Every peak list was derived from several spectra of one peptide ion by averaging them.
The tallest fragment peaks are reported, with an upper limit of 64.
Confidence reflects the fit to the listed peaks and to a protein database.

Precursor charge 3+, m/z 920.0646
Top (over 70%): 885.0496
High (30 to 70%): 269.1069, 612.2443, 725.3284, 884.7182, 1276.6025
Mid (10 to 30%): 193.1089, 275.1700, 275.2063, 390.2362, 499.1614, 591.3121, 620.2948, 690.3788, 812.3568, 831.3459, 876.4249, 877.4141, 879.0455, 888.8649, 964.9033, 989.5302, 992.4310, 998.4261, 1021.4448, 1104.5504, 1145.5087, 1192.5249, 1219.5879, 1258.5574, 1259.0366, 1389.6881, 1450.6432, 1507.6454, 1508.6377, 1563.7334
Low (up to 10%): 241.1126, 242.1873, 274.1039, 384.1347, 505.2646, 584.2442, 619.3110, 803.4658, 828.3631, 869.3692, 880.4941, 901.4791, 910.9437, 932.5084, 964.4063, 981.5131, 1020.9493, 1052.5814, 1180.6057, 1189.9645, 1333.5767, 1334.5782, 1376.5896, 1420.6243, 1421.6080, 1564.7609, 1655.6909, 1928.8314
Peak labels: y2 +KK 275.2063, y3 +D 390.2362, y4 +D 505.2646, y5 +N 619.3110, y9 1104.5504, b2 +HM 269.1069, b3 +D 384.1347, b4 +D 499.1614, b5 +I 612.2443, b6 +I 725.3284, b7 +S 812.3568, b8 +G 869.3692, b9 +E 998.4261, b10 +F 1145.5087, b13 +SSG 1376.5896, b14 +M 1507.6454, y12-H2O 1421.6080, y13-H2O 1508.6377, y17-H2O 1928.8314, y17-H2O 2+ 964.9033, a2 241.1126, a5 584.2442, internal SGE 274.1039
Ranking:
  HMDDIISGEFSSGMM[Oxidation]ADWA[Trimethyl]NDDKK	70%
  HMDDIISGEFSSGM[Oxidation]MADWA[Trimethyl]NDDKK	25%
Positional isomers that this scan does not fully resolve.
Protein: Ketol-acid reductoisomerase (NADP(+)) (ilvC, P05793)

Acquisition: In terms of species, the sample is from Escherichia coli. Ions fragmented via HCD.